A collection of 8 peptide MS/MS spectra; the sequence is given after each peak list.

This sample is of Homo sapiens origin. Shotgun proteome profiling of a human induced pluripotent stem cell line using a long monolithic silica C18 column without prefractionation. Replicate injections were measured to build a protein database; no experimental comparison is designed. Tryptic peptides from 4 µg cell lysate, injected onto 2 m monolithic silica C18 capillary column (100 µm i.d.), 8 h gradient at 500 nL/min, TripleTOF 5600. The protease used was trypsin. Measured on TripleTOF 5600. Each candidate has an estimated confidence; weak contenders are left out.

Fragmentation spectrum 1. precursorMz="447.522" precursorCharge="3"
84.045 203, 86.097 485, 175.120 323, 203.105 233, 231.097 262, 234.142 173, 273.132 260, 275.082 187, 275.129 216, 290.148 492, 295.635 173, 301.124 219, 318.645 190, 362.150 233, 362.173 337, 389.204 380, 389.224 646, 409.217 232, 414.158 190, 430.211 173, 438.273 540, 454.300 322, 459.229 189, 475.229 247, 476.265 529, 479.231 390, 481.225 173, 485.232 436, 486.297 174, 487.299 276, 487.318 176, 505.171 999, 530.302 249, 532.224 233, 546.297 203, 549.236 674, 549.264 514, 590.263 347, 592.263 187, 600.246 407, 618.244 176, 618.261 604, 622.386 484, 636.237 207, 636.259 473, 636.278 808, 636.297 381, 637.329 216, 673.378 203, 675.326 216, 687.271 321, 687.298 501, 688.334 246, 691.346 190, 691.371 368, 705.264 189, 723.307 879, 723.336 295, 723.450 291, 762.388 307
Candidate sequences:
1. TENC[Carbamidomethyl]LSSC[Carbamidomethyl]VDR: 0.99
Matched intensity: 38% | Protein match: Mitochondrial import inner membrane translocase subunit Tim8 B (TIMM8B, Q9Y5J9) | Location: 52-62 | Protein's organism: Homo sapiens
Interpreted peaks:
505.171,b4
723.307,y6
636.278,y5
549.236,y4
618.261,b5
290.148,y2
86.097,imm. L/I
600.246,b5-H2O
590.263,a5
175.120,y1
687.271,b6-H2O
231.097,b2
203.105,a2
532.224,y4-NH3
275.129,y4(2+)
84.045,imm. E-H2O
318.645,y5(2+)

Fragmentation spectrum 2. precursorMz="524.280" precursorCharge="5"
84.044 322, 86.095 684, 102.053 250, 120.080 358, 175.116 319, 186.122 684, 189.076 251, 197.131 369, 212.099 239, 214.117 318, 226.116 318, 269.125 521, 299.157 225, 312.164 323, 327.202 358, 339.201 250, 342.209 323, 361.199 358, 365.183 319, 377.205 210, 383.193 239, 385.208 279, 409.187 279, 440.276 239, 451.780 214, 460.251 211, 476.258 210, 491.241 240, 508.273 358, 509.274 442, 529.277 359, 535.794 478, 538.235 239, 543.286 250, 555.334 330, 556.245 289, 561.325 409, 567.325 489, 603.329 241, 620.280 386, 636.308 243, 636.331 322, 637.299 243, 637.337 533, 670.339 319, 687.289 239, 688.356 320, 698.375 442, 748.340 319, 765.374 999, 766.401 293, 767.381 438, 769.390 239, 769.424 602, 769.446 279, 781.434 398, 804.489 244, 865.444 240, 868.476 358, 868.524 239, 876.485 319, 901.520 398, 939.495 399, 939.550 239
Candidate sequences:
1. NVLLDPQLVPGGGASEMAVAHALTEK: 0.90
Matched intensity: 33% | Protein match: T-complex protein 1 subunit gamma (CCT3, P49368) | Location: 400-425 | Protein's organism: Homo sapiens
Interpreted peaks:
86.095,imm. L/I
186.122,a2
769.424,y7
269.125,internal PGGG
535.794,y10(2+)
698.375,y6
561.325,y5
327.202,b3
868.476,y8
84.044,imm. E-H2O
688.356,y21(3+)
876.485,b8-NH3
670.339,y13-H2O(2+)
214.117,b2
385.208,y7(2+)
339.201,internal PQL
491.241,y15(3+)
377.205,y3

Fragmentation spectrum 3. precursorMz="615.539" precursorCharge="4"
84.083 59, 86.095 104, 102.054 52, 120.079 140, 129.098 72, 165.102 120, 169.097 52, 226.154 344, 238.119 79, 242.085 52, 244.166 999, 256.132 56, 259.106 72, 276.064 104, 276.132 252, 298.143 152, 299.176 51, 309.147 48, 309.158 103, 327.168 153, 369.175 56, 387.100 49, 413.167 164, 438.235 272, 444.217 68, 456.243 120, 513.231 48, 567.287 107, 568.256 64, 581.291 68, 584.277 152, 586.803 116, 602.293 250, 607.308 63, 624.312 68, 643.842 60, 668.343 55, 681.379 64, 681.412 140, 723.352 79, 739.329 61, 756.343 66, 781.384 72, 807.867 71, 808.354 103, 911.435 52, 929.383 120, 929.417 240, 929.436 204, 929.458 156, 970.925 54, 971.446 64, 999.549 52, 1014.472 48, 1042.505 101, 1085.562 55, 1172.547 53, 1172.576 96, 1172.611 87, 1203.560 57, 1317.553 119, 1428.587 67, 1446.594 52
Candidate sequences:
1. FQPASAPAEDC[Carbamidomethyl]ISSSTEPKPDPK: 0.90
Matched intensity: 55% | Protein match: Cytoskeleton-associated protein 5 (CKAP5, Q14008) | Location: 1103-1125 | Protein's organism: Homo sapiens
Interpreted peaks:
244.166,y2
226.154,y2-H2O
438.235,y4-H2O
276.132,b2
602.293,b6
929.436,y17(2+)
413.167,internal PAED
327.168,internal PASA
584.277,b6-H2O
120.079,imm. F
456.243,y4
586.803,y11(2+)
276.064,internal DC[Carbamidomethyl]
86.095,imm. L/I
1172.576,y11
723.352,y13(2+)
259.106,b2-NH3
444.217,b4
369.175,internal APAE
1085.562,y10
102.054,imm. E
169.097,internal PA
1014.472,b10

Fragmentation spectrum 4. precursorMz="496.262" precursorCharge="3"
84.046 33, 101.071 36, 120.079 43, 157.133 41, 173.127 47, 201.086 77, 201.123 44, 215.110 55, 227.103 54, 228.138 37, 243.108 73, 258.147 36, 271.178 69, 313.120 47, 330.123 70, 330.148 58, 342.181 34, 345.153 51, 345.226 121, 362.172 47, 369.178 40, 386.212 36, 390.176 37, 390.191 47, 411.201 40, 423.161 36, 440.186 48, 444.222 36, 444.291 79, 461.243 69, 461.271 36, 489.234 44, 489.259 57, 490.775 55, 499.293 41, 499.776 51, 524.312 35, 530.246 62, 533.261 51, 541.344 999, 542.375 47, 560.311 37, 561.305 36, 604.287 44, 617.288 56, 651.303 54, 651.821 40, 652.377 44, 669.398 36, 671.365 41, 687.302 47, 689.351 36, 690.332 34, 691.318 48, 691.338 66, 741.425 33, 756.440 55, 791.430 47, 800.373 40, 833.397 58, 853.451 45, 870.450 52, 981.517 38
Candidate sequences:
1. GGGAFVQNSQPVAVR: 0.99
Matched intensity: 46% | Protein match: Kinesin-1 heavy chain (KIF5B, P33176) | Location: 942-956 | Protein's organism: Homo sapiens
Interpreted peaks:
541.344,y5
345.226,y3
444.291,y4
243.108,b4
271.178,y5(2+)
490.775,y9-H2O(2+)
756.440,y7
499.776,y9(2+)
853.451,y8-NH3
652.377,y6-NH3
120.079,imm. F
800.373,b9-H2O
981.517,y9-NH3
390.176,b5
669.398,y6
101.071,imm. Q
524.312,y5-NH3

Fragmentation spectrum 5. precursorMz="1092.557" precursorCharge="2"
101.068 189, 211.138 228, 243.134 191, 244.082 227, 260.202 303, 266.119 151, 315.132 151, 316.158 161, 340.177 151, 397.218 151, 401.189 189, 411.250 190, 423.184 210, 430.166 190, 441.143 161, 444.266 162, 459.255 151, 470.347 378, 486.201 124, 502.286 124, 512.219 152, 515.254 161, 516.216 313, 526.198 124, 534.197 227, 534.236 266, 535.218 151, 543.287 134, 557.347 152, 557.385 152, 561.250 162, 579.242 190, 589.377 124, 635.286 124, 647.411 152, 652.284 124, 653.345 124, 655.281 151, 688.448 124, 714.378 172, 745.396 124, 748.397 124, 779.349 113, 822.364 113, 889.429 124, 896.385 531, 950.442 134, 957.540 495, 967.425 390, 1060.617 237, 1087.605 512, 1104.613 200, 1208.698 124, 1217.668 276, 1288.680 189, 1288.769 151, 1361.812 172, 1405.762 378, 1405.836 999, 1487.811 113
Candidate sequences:
1. [Gln->pyro-Glu]-QIWQDNQALFGDEVSPLLK: 0.90
Matched intensity: 17% | Protein match: Negative elongation factor B (NELFB, Q8WX92) | Location: 148-166 | Protein's organism: Homo sapiens
Interpreted peaks:
896.385,b7
957.540,y9
967.425,b8
260.202,y2
1217.668,y11
1104.613,y10

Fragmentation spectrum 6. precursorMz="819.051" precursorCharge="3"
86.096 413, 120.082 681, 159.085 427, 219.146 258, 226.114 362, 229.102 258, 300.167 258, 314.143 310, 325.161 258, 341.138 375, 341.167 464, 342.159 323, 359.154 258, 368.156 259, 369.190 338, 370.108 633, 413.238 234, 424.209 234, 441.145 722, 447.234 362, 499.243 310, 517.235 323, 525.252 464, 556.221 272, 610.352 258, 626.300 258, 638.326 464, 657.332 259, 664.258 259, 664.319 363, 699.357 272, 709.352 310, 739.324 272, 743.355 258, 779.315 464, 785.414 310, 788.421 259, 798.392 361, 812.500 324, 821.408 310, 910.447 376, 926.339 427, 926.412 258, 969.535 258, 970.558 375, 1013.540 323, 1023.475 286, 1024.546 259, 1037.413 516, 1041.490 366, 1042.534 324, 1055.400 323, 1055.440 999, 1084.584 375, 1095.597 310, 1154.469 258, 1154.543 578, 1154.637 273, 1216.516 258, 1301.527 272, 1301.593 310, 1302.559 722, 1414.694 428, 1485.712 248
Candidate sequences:
1. AMSGAVPQDLAIFVEFDGC[Carbamidomethyl]NWK: 0.90
Matched intensity: 22% | Protein match: Lysine-specific demethylase 3B (KDM3B, Q7LBC6) | Location: 54-75 | Protein's organism: Homo sapiens
Interpreted peaks:
1055.440,y8
120.082,imm. F
1037.413,y8-H2O
779.315,y6
86.096,imm. L/I
1041.490,b11
447.234,y3
517.235,b6
1023.475,b11-H2O
743.355,y12(2+)
1485.712,y12
413.238,internal DLAI

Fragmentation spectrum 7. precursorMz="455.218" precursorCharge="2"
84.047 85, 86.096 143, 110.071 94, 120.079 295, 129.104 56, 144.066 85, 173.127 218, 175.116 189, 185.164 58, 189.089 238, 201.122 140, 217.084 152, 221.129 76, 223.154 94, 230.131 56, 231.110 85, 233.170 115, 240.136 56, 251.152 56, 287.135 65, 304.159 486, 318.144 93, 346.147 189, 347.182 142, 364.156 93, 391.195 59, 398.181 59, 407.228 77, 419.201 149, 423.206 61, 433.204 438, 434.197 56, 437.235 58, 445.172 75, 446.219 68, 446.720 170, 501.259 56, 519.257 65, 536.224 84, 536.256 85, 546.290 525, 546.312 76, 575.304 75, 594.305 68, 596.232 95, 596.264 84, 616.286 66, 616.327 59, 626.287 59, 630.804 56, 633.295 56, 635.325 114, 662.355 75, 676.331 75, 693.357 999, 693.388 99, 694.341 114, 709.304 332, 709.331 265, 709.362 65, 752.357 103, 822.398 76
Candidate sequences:
1. DTFIEER: 0.95
Matched intensity: 48% | Protein match: CTTNBP2 N-terminal-like protein (CTTNBP2NL, Q9P2B4) | Location: 38-44 | Protein's organism: Homo sapiens
Interpreted peaks:
693.357,y5
546.290,y4
304.159,y2
433.204,y3
120.079,imm. F
189.089,a2
175.116,y1
346.147,b3-H2O
217.084,b2
86.096,imm. L/I
347.182,y5(2+)
364.156,b3
676.331,y5-NH3
446.219,precursor-H2O(2+)
287.135,y2-NH3

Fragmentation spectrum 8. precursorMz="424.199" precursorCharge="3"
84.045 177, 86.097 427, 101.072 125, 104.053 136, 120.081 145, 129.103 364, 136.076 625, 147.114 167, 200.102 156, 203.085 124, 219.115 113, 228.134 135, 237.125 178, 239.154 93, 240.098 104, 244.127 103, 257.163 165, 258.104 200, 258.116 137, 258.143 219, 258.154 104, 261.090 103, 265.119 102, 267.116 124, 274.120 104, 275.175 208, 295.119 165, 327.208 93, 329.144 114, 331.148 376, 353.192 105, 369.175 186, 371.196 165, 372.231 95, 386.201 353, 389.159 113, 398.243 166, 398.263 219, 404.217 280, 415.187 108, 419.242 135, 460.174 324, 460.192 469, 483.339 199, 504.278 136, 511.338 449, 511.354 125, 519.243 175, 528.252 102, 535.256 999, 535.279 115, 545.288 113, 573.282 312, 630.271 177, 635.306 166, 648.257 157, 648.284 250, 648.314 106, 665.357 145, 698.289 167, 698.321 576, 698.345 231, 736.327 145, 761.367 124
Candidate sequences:
1. MAQELYMEQK: 0.99
Matched intensity: 49% | Protein match: Eukaryotic translation initiation factor 3 subunit B (EIF3B, P55884) | Location: 763-772 | Protein's organism: Homo sapiens
Interpreted peaks:
535.256,y4
136.076,imm. Y
698.321,y5
460.192,b4
86.097,imm. L/I
331.148,b3
129.103,y1-H2O
386.201,y3-H2O
573.282,b5
404.217,y3
258.143,y2-NH3
275.175,y2
84.045,imm. E-H2O
147.114,y1
257.163,y2-H2O
371.196,internal QEL
736.327,b6
104.053,imm. M
101.072,imm. Q
203.085,b2